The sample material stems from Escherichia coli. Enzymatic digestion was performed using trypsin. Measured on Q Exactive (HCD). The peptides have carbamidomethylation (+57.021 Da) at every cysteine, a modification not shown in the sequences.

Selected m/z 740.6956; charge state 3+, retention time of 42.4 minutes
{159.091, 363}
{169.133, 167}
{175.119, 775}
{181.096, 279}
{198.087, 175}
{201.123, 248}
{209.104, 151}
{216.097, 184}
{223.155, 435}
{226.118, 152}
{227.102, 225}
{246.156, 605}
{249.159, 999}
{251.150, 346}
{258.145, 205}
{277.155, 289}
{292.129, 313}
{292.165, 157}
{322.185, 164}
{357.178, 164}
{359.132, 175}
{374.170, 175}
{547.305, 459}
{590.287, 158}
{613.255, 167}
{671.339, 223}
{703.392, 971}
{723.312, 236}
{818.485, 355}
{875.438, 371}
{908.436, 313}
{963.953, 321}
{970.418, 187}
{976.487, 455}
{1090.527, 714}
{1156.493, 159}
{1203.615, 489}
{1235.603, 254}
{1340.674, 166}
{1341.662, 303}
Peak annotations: [(249.16, "a2"), (703.39, "y7"), (175.12, "y1"), (1090.53, "y11"), (1203.62, "y12"), (547.31, "y5"), (976.49, "y10"), (223.16, "internal HI-CO"), (875.44, "y9"), (251.15, "internal HI"), (963.95, "y19-NH3++"), (292.13, "internal YQ"), (908.44, "y18++"), (277.16, "b2"), (216.10, "internal QS"), (198.09, "internal QS-H2O"), (1340.67, "y13"), (322.19, "internal AHI"), (209.10, "internal AH")]
Match: IYQSTTN[+0.9840]AHINTGDGVGMAIR
Conf.: 80%